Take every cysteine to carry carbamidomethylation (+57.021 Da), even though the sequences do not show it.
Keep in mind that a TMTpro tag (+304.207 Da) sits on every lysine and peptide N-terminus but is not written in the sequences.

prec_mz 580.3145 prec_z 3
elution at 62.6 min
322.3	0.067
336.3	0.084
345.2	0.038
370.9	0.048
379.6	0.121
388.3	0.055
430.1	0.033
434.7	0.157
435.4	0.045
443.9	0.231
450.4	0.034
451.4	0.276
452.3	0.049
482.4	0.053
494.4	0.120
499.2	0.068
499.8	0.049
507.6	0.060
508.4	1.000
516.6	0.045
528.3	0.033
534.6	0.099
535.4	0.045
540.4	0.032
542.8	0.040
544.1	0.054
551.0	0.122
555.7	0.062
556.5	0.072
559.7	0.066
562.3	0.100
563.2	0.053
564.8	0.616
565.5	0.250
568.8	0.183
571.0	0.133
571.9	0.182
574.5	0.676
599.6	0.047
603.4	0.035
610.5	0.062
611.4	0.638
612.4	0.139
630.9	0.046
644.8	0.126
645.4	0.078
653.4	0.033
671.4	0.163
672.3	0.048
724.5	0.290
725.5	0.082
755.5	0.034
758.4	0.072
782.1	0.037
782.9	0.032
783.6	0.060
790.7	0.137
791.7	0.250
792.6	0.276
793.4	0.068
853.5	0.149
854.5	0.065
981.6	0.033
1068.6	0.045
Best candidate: QTHSQELCK
Confidence in the match: confident
Modified residues: only the fixed ones | Elemental formula: C61[13C]14H125N17[15N]4O23S | Precursor error: -6.4 ppm | Share of listed intensity explained: 60% | Backbone bonds with an ion: 7 of 8 | Source protein: Kinesin-like protein KIF11 (KIF11, P52732) | Location: 716-724 | Organism: Homo sapiens | Order not fixed by the main ion series: Q1-T2
Marked peaks: y1 at 451.4, y2 at 611.4, y3 at 724.5, y4 at 853.5, y5 at 981.6, y6 at 1068.6, y7²⁺ at 603.4, b3 at 671.4, b3²⁺ at 336.3, b4 at 758.4, b4²⁺ at 379.6, b5²⁺ at 443.9, b6²⁺ at 508.4, b7²⁺ at 564.8, b3-H2O at 653.4, b5-H2O²⁺ at 434.7, b8²⁺ or y8-H2O²⁺ at 644.8, precursor-H2O³⁺ at 574.5, y1 isotope at 452.3, y2 isotope at 612.4, b3 isotope at 672.3, y3 isotope at 725.5, y4 isotope at 854.5

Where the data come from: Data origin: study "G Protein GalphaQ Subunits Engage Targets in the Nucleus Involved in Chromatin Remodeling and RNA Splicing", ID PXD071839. The sample comes from Homo sapiens. The peptides come from proteins digested with trypsin. Run on Orbitrap Fusion, fragmented with CID. Low-resolution MS/MS; allow 0.5 m/z on fragment masses.